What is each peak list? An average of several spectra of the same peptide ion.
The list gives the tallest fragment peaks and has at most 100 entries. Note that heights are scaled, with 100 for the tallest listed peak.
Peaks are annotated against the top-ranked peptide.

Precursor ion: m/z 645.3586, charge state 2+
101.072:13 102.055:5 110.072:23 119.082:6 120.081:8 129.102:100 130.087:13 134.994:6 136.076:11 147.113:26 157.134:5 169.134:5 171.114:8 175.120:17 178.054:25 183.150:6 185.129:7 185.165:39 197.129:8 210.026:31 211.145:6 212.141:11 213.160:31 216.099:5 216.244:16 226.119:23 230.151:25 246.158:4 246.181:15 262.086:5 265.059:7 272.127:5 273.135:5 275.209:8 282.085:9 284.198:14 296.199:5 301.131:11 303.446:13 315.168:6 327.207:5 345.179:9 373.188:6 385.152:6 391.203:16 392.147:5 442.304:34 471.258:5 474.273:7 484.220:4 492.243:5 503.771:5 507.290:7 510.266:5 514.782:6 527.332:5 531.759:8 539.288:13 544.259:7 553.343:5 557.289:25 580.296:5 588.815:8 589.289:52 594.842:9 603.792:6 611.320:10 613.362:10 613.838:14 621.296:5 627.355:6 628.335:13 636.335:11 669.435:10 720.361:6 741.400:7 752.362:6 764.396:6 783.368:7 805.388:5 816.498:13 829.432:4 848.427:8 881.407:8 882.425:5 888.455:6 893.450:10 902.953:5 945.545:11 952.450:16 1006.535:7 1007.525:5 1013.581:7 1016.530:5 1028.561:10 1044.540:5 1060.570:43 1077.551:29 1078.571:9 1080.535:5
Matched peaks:
147.113 → y1 +K
246.181 → y2 +V
442.304 → y4 +PV
669.435 → y6 +VQ
816.498 → y7 +F
945.545 → y8 +Q[+0.9840]
1060.570 → y9 +D
594.842 → y10(2+) +K
230.151 → b2 +TK
345.179 → b3 +D
621.296 → b5 +Q[+0.9840]F
720.361 → b6 +V
848.427 → b7 +Q
1044.540 → b9 +PV
129.102 → y1-H2O
130.087 → y1-NH3
553.343 → y5-NH3
212.141 → b2-H2O
296.199 → int(PVV)
392.147 → int(DQ[+0.9840]F)
101.072 → imm Q
120.081 → imm F
Proposed peptide: TKDQ[+0.9840]FVQPVVK
Reliability: 0.99
Could also be: none in contention
Modifications: deamidation on Q4 | Calculated mass: 1288.7027 Da | Intensity explained: 32% | From protein: Osmotically-inducible putative lipoprotein OsmE (osmE, P0ADB1) | Position in protein: 27-37 | Species: Escherichia coli | Stretches of unproven order: P8-V9

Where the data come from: Species of origin: Escherichia coli. The spectra were recorded with HCD fragmentation.